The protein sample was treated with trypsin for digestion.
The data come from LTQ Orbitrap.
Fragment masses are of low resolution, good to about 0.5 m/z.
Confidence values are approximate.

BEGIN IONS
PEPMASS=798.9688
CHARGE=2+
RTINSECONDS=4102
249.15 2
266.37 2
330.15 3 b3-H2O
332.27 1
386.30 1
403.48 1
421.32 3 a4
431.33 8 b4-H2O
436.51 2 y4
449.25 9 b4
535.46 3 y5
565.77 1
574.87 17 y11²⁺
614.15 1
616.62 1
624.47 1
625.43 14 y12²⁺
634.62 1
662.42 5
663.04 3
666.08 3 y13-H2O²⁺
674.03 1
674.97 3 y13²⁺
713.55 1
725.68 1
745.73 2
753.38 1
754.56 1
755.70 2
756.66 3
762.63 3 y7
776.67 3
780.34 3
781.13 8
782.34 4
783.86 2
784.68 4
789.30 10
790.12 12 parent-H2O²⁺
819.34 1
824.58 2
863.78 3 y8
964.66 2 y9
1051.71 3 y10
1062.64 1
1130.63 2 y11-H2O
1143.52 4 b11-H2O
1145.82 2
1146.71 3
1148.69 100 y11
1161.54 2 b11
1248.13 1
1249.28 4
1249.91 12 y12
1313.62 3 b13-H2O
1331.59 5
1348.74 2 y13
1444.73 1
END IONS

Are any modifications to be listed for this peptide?
Yes, list a heavy SILAC label on K15.

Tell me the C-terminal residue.
The residue is lysine (K).

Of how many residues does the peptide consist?
Peptide length = 15 residues.

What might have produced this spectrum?
FTVTPSTTQVVGILK[+6.0201]
Confidence: 99%

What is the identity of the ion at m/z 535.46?
m/z 535.46 is due to y5, that is, the last 5 residues (VGILK), charge 1+.

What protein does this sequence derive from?
F-actin-capping protein subunit alpha-2 (Capza2, P47754), residues 179 to 193.

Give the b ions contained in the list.
b4 and b11.